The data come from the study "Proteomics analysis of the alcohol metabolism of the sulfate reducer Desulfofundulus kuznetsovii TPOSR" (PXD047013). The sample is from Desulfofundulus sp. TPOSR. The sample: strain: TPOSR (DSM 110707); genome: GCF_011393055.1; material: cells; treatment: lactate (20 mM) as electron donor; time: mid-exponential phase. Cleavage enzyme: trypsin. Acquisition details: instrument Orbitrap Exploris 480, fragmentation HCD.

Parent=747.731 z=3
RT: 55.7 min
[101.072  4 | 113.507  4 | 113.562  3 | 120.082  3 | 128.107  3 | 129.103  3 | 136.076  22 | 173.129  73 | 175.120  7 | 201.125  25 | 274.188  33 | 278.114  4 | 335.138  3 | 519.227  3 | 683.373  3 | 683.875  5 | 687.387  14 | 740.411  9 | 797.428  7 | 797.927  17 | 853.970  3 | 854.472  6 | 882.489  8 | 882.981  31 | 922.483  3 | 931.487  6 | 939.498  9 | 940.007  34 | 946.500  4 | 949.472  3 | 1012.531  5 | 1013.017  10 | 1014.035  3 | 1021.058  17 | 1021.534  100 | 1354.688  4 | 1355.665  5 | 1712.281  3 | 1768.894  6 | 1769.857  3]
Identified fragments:
175.120 y1
274.188 y2
687.387 y6
949.472 y8
683.373 y11(2+)
797.428 y13(2+)
853.970 y14(2+)
882.489 y15(2+)
939.498 y16(2+)
201.125 b2
931.487 y8-18
1012.531 y17-17(2+)
173.129 a2
278.114 internal YN
335.138 internal YNG
120.082 Imm-F
136.076 Imm-Y
683.875 y11(2+) 13C
Candidates, best first:
#1 TVYNGLDIFRIFDALNDVR [firm, 99%]
PTMs: none
Formula: C102H157N27O30
Theoretical neutral mass: 2240.1590 Da
Bonds covered: 10 of 18
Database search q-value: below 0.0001
Observed mass: 2240.171 Da
Order taken from the database: T1-V2, D7-I8, F9-I11, F12-D13, A14-D17